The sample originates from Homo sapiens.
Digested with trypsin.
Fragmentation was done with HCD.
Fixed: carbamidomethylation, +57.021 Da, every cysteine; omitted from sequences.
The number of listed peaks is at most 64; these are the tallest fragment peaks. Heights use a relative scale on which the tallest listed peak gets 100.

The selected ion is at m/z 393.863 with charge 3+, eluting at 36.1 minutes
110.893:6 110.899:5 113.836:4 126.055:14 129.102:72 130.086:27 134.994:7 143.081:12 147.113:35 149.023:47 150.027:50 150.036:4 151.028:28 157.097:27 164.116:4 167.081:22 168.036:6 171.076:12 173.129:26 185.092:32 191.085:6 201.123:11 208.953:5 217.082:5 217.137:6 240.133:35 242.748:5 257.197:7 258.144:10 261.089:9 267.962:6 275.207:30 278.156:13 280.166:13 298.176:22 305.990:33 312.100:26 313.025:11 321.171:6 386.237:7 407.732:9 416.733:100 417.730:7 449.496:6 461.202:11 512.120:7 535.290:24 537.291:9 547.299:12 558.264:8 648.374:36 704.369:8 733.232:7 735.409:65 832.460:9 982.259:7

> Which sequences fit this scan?
  ESMPSLMEKK [99%]

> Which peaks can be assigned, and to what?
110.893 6 ?
110.899 5 ?
113.836 4 ?
126.055 14 ?
129.102 72 y1-H2O
130.086 27 y1-NH3
134.994 7 ?
143.081 12 ?
147.113 35 y1
149.023 47 ?
150.027 50 ?
150.036 4 ?
151.028 28 ?
157.097 27 ?
164.116 4 ?
167.081 22 ?
168.036 6 ?
171.076 12 ?
173.129 26 ?
185.092 32 ?
191.085 6 ?
201.123 11 ?
208.953 5 ?
217.082 5 b2
217.137 6 ?
240.133 35 ?
242.748 5 ?
257.197 7 y2-H2O
258.144 10 ?
261.089 9 ?
267.962 6 ?
275.207 30 y2
278.156 13 y7³⁺
280.166 13 internal-PSL-H2O
298.176 22 internal-PSL
305.990 33 ?
312.100 26 ?
313.025 11 ?
321.171 6 ?
386.237 7 y3-H2O
407.732 9 y7-H2O²⁺
416.733 100 y7²⁺
417.730 7 ?
449.496 6 ?
461.202 11 ?
512.120 7 ?
535.290 24 y4
537.291 9 ?
547.299 12 ?
558.264 8 ?
648.374 36 y5
704.369 8 ?
733.232 7 ?
735.409 65 y6
832.460 9 y7
982.259 7 ?